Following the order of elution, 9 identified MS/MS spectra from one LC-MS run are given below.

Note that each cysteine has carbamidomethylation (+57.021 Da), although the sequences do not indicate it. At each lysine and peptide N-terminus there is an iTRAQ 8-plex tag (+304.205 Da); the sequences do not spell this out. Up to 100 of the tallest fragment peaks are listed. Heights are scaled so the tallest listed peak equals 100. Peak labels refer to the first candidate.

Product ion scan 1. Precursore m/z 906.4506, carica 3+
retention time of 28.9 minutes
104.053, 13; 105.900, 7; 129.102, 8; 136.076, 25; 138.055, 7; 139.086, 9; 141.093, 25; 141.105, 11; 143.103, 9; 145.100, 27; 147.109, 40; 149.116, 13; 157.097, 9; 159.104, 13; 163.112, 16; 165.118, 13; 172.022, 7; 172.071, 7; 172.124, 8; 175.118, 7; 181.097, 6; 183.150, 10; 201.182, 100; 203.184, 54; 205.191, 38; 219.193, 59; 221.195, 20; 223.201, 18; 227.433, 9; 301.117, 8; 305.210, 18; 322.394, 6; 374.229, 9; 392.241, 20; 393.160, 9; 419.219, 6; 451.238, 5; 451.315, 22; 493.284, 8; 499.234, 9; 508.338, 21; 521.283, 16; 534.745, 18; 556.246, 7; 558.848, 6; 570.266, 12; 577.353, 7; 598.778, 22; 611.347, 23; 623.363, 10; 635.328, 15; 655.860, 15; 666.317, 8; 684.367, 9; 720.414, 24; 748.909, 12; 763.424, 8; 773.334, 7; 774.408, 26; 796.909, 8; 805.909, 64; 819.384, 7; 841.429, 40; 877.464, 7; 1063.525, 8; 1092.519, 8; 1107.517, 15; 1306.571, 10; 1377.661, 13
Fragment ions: 451.315 y1 +K | 611.347 y2 +C | 774.408 y3 +Y | 1107.517 y6 +AMM | 392.241 b1 +S | 521.283 b2 +E | 635.328 b3 +N | 655.860 b6^2 +KNE | 684.367 b7^2 +G | 805.909 b9^2 +QD | 841.429 b10^2 +A | 796.909 b9-18^2 | 493.284 a2 | 104.053 imm(M) | 136.076 imm(Y) | 305.210 whole tag
Shortlist:
#1 SENKNEGQDAMMYCK [almost certain, 99%]
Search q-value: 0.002

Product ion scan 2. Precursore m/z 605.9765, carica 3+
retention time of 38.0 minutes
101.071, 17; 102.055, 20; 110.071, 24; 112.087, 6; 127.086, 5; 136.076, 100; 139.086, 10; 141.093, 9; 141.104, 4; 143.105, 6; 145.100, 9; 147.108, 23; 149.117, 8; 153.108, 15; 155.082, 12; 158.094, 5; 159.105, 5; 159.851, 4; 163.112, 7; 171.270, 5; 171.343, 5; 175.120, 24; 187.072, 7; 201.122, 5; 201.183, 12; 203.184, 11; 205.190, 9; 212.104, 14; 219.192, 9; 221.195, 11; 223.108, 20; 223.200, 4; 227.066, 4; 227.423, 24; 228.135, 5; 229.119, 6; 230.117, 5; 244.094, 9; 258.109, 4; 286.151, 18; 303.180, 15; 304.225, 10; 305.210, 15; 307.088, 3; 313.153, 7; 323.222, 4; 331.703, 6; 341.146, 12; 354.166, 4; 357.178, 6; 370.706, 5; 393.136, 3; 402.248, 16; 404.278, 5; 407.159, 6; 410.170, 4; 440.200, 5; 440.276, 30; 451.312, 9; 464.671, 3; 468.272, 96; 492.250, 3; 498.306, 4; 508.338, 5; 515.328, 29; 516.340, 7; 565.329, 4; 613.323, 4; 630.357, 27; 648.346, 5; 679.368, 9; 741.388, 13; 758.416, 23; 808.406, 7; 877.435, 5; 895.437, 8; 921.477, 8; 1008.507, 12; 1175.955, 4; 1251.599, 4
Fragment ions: 175.120 y1 +R | 303.180 y2 +Q | 402.248 y3 +V | 515.328 y4 +L | 630.357 y5 +D | 758.416 y6 +Q | 921.477 y7 +Y | 1008.507 y8 +S | 1251.599 y11 +GGE | 468.272 b1 +Y | 565.329 b2 +P | 679.368 b4 +GG | 808.406 b5 +E | 895.437 b6 +S | 158.094 y1-17 | 286.151 y2-17 | 498.306 y4-17 | 613.323 y5-17 | 741.388 y6-17 | 370.706 y6-18^2 | 877.435 b6-18 | 440.276 a1 | 127.086 int(PG-28) | 155.082 int(PG) | 187.072 int(GE) | 201.122 int(DL-28) | 212.104 int(PGG) | 228.135 int(VQ) | 229.119 int(DL) | 244.094 int(QD) | 341.146 int(PGGE) | 357.178 int(QDL) | 407.159 int(YQD) | 101.071 imm(Q) | 102.055 imm(E) | 112.087 imm(R-17) | 136.076 imm(Y) | 305.210 whole tag
Shortlist:
#1 YPGGESYQDLVQR [almost certain, 99%]
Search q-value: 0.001

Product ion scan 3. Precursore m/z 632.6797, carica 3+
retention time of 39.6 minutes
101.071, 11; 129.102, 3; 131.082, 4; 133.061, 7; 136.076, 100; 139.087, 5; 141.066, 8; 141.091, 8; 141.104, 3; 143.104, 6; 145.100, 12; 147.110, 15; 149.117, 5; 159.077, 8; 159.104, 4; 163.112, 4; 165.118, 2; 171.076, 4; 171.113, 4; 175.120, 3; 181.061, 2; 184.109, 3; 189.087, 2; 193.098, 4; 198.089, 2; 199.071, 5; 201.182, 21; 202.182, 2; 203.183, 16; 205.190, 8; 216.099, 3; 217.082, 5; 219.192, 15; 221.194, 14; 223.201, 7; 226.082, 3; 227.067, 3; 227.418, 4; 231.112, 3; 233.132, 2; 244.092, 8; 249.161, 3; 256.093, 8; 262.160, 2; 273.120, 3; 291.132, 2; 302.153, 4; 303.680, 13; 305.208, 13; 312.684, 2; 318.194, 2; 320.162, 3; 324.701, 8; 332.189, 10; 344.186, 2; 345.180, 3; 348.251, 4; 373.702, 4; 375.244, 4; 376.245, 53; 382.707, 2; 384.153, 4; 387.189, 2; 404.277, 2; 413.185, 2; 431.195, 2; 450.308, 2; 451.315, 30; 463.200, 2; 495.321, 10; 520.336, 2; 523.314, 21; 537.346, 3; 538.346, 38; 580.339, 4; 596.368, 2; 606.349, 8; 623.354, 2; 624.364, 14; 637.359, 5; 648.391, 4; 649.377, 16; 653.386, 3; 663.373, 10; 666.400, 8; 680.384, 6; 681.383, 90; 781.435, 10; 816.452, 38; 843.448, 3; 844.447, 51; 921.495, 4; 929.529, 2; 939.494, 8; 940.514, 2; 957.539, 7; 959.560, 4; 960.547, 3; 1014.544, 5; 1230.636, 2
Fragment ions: 451.315 y1 +K | 538.346 y2 +S | 666.400 y3 +Q | 781.435 y4 +D | 939.494 y6 +GT | 376.245 b1 +A | 523.314 b2 +F | 624.364 b3 +T | 681.383 b4 +G | 844.447 b5 +Y | 957.539 b6 +L | 1014.544 b7 +G | 1230.636 b9 +TD | 520.336 y2-18 | 648.391 y3-18 | 649.377 y3-17 | 324.701 y3-18^2 | 382.707 y4-17^2 | 921.495 y6-18 | 606.349 b3-18 | 663.373 b4-18 | 348.251 a1 | 495.321 a2 | 596.368 a3 | 653.386 a4 | 816.452 a5 | 929.529 a6 | 131.082 int(TG-28) | 141.066 int(TG-18) | 159.077 int(TG) | 171.113 int(LG) | 189.087 int(TD-28) | 199.071 int(TD-18) | 216.099 int(QS) | 217.082 int(TD) | 244.092 int(DQ) | 101.071 imm(Q) | 136.076 imm(Y)
Shortlist:
#1 AFTGYLGTDQSK [almost certain, 99%]
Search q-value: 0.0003

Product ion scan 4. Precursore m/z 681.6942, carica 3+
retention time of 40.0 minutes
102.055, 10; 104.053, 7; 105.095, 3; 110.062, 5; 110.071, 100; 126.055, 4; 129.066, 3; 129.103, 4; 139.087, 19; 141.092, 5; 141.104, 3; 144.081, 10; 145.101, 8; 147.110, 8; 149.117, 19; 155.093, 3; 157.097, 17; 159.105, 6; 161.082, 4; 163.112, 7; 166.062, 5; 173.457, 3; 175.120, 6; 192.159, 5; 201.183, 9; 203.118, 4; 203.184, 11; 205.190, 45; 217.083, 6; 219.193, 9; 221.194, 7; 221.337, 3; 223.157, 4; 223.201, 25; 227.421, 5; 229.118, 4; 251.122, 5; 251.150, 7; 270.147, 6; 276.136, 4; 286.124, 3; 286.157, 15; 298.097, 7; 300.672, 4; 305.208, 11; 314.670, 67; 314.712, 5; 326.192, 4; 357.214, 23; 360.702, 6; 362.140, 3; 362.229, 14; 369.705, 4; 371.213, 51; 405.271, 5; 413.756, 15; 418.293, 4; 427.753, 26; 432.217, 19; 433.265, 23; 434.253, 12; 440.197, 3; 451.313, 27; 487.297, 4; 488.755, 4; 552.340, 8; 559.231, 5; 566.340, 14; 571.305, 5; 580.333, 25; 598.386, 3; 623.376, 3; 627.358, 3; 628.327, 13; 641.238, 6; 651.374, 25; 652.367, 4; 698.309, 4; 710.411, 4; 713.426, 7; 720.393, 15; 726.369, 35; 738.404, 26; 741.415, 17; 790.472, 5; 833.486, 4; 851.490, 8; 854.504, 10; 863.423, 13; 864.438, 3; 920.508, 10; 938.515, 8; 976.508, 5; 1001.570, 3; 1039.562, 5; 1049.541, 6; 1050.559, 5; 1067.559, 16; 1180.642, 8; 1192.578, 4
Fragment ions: 451.313 y1 +K | 566.340 y2 +D | 726.369 y3 +C | 863.423 y4 +H | 432.217 y4^2 | 976.508 y5 +L | 488.755 y5^2 | 1192.578 y7 +SE | 362.229 b1 +G | 433.265 b2 +A | 580.333 b3 +F | 651.374 b4 +A | 738.404 b5 +S | 851.490 b6 +L | 938.515 b7 +S | 1067.559 b8 +E | 1180.642 b9 +L | 720.393 b5-18 | 833.486 b6-18 | 920.508 b7-18 | 1049.541 b8-18 | 405.271 a2 | 552.340 a3 | 623.376 a4 | 710.411 a5 | 1039.562 a8 | 102.055 imm(E) | 110.071 imm(H) | 305.208 whole tag
Shortlist:
#1 GAFASLSELHCDK [almost certain, 99%]
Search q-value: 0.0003

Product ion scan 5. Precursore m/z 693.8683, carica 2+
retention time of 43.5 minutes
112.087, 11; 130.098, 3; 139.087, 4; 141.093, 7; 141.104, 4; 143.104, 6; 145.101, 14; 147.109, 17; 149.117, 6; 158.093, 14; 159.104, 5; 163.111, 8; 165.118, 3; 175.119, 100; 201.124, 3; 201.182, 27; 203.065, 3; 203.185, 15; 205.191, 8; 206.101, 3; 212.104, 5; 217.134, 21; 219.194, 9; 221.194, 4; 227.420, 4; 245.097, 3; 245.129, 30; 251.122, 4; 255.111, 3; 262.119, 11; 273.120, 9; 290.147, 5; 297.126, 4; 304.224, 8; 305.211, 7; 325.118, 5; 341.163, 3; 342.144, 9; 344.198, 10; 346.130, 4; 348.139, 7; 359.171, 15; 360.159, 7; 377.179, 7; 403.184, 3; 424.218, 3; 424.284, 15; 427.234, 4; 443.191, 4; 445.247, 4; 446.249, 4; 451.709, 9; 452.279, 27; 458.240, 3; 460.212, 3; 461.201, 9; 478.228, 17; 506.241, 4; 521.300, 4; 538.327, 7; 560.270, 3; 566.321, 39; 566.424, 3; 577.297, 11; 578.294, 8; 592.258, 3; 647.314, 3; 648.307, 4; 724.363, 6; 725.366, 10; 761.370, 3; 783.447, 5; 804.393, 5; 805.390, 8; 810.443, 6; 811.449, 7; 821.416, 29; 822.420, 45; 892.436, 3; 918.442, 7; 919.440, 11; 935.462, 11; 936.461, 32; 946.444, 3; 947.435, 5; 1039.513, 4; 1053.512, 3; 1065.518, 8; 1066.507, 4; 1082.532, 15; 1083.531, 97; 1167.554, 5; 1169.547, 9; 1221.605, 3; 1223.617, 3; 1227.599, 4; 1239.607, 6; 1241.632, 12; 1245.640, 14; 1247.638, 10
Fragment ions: 175.119 y1 +R | 290.147 y2 +D | 377.179 y3 +S | 478.228 y4 +T | 577.297 y5 +V | 724.363 y6 +F | 821.416 y7 +P | 935.462 y8 +N | 452.279 b1 +F | 566.321 b2 +N | 810.443 b4 +PF | 158.093 y1-17 | 273.120 y2-17 | 359.171 y3-18 | 460.212 y4-18 | 461.201 y4-17 | 560.270 y5-17 | 804.393 y7-17 | 918.442 y8-17 | 424.284 a1 | 538.327 a2 | 344.198 int(PFV) | 403.184 int(VTSD) | 445.247 int(PFVT) | 458.240 int(NPFV) | 112.087 imm(R-17) | 305.211 whole tag
Shortlist:
#1 FNPFVTSDR [almost certain, 99%]
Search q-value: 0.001

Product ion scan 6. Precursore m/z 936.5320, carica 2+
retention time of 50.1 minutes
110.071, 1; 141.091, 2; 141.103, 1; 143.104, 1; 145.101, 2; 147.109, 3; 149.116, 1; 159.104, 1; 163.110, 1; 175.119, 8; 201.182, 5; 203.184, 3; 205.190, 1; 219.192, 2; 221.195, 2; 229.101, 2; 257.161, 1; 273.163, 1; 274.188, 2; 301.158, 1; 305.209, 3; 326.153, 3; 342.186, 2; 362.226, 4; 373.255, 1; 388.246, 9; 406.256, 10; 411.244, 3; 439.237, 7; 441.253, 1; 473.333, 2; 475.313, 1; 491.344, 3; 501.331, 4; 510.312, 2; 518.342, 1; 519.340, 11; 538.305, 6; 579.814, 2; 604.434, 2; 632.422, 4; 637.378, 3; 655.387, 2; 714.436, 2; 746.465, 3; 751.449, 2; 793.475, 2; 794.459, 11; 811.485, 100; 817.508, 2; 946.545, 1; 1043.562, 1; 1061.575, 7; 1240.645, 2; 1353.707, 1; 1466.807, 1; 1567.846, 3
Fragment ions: 175.119 y1 +R | 274.188 y2 +V | 373.255 y3 +V | 714.436 y6 +PMI | 811.485 y7 +P | 1240.645 y11 | 1353.707 y12 +I | 1466.807 y13 +L | 406.256 b1 +T | 519.340 b2 +L | 632.422 b3 +I | 746.465 b4 +N | 817.508 b5 +A | 946.545 b6 +E | 1061.575 b7 +D | 257.161 y2-17 | 794.459 y7-17 | 501.331 b2-18 | 1043.562 b7-18 | 491.344 a2 | 604.434 a3 | 229.101 int(PM) | 326.153 int(PPM) | 342.186 int(PMI) | 439.237 int(PPMI) | 441.253 int(PMIV) | 538.305 int(PPMIV)
Shortlist:
#1 TLINAEDPPMIVVR [almost certain, 99%]
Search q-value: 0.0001

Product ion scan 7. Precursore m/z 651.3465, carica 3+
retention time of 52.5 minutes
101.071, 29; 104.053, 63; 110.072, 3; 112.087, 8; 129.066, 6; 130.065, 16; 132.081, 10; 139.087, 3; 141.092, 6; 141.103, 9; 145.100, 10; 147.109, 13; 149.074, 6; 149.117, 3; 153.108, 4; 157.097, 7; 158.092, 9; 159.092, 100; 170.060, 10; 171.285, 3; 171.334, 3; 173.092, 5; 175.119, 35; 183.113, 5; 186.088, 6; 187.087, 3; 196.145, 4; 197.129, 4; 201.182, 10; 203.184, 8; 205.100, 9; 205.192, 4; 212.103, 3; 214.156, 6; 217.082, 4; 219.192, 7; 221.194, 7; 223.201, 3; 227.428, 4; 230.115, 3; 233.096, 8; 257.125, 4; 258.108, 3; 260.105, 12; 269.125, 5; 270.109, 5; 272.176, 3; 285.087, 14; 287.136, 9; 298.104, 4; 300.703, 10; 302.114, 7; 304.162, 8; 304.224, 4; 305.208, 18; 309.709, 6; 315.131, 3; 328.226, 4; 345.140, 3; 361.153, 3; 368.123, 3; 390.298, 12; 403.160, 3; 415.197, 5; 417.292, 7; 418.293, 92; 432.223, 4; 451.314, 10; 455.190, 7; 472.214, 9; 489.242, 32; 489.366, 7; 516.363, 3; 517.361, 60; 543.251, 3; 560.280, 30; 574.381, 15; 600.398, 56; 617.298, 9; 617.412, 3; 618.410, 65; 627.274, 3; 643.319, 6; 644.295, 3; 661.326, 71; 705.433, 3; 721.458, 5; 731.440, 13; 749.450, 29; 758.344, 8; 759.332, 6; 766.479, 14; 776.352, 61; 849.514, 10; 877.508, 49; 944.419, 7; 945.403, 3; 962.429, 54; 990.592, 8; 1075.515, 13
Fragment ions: 175.119 y1 +R | 304.162 y2 +E | 432.223 y3 +Q | 489.242 y4 +G | 560.280 y5 +A | 661.326 y6 +T | 776.352 y7 +D | 962.429 y8 +W | 1075.515 y9 +I | 418.293 b1 +L | 517.361 b2 +V | 618.410 b3 +T | 749.450 b4 +M | 877.508 b5 +Q | 990.592 b6 +I | 158.092 y1-17 | 287.136 y2-17 | 415.197 y3-17 | 472.214 y4-17 | 543.251 y5-17 | 643.319 y6-18 | 644.295 y6-17 | 758.344 y7-18 | 759.332 y7-17 | 944.419 y8-18 | 945.403 y8-17 | 600.398 b3-18 | 731.440 b4-18 | 390.298 a1 | 489.366 a2 | 721.458 a4 | 849.514 a5 | 129.066 int(AG) | 173.092 int(TA) | 186.088 int(GQ) | 205.100 int(TM-28) | 212.103 int(TAG-18) | 217.082 int(DT) | 230.115 int(TAG) | 233.096 int(TM) | 257.125 int(AGQ) | 258.108 int(QE) | 260.105 int(MQ) | 302.114 int(WD) | 315.131 int(GQE) | 345.140 int(DTAG) | 361.153 int(TMQ) | 403.160 int(WDT) | 101.071 imm(Q) | 104.053 imm(M) | 112.087 imm(R-17) | 159.092 imm(W)
Shortlist:
#1 LVTMQIWDTAGQER [almost certain, 99%]
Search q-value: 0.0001

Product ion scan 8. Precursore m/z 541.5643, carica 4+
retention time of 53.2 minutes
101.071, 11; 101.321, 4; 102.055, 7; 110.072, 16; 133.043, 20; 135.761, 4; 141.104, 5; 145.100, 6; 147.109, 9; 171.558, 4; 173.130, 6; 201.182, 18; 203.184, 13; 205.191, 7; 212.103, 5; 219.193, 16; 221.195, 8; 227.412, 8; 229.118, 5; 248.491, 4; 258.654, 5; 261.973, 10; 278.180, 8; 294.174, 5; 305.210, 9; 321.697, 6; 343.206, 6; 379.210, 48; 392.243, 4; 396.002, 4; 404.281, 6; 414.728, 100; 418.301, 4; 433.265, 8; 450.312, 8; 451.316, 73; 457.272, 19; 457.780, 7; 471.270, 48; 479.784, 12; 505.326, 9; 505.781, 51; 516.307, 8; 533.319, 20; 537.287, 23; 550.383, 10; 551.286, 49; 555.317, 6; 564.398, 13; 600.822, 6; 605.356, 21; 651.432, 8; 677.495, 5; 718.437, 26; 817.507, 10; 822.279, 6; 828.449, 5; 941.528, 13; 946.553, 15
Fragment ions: 451.316 y1 +K | 550.383 y2 +V | 651.432 y3 +T | 392.243 b1 +S | 505.326 b2 +L | 321.697 b3^2 +H | 379.210 b4^2 +D | 828.449 b5 +A | 414.728 b5^2 | 941.528 b6 +L | 471.270 b6^2 | 551.286 b7^2 +C | 600.822 b8^2 +V | 101.071 imm(Q) | 110.072 imm(H) | 133.043 imm(C(cam)) | 305.210 whole tag
Shortlist:
#1 SLHDALCVLAQTVK [almost certain, 99%]
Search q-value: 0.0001
Looks chimeric with: QTALVELLK (3+, m/z 541.68): 564.398 y2 | 605.356 b3 | 718.437 b4 | 817.507 b5 | 946.553 b6

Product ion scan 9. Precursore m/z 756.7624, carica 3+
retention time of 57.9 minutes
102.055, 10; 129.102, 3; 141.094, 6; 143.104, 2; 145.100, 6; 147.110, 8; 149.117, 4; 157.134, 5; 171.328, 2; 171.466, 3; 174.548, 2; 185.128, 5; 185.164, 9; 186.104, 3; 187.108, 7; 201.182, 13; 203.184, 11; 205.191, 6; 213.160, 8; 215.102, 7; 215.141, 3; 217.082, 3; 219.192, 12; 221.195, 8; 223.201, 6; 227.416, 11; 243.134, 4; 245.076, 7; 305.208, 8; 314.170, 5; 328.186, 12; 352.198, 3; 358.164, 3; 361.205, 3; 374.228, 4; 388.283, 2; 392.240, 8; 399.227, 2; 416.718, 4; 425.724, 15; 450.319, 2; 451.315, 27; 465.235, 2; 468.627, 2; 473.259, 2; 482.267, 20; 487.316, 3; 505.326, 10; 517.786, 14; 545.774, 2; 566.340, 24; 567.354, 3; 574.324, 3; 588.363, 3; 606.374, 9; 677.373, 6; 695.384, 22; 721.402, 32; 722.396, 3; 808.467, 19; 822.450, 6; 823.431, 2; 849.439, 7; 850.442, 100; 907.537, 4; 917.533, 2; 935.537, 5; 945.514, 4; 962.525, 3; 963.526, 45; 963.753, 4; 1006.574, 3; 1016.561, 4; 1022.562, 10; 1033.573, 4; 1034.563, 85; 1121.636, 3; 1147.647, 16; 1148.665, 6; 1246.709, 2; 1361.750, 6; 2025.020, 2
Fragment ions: 451.315 y1 +K | 566.340 y2 +D | 695.384 y3 +E | 808.467 y4 +L | 907.537 y5 +V | 1022.562 y6 +D | 1121.636 y7 +V | 392.240 b1 +S | 505.326 b2 +L | 606.374 b3 +T | 721.402 b4 +D | 850.442 b5 +E | 963.526 b6 +L | 1034.563 b7 +A | 1147.647 b8 +L | 1246.709 b9 +V | 1361.750 b10 +D | 677.373 y3-18 | 487.316 b2-18 | 588.363 b3-18 | 945.514 b6-18 | 1016.561 b7-18 | 822.450 a5 | 935.537 a6 | 1006.574 a7 | 157.134 int(LA-28) | 185.128 int(LA) | 185.164 int(LV-28) | 187.108 int(VD-28) | 213.160 int(LV) | 215.102 int(VD) | 217.082 int(TD) | 243.134 int(EL) | 245.076 int(DE) | 314.170 int(ELA) | 328.186 int(LVD) | 102.055 imm(E) | 305.208 whole tag
Shortlist:
#1 SLTDELALVDVLEDK [almost certain, 99%]
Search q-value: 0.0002

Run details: The origin of the sample is Capra hircus. The sample: strain: Anhui white goat; material: ovary; itraq mix: prepubertal and pubertal ovaries. Protease: trypsin. Acquisition was done on Q Exactive HF.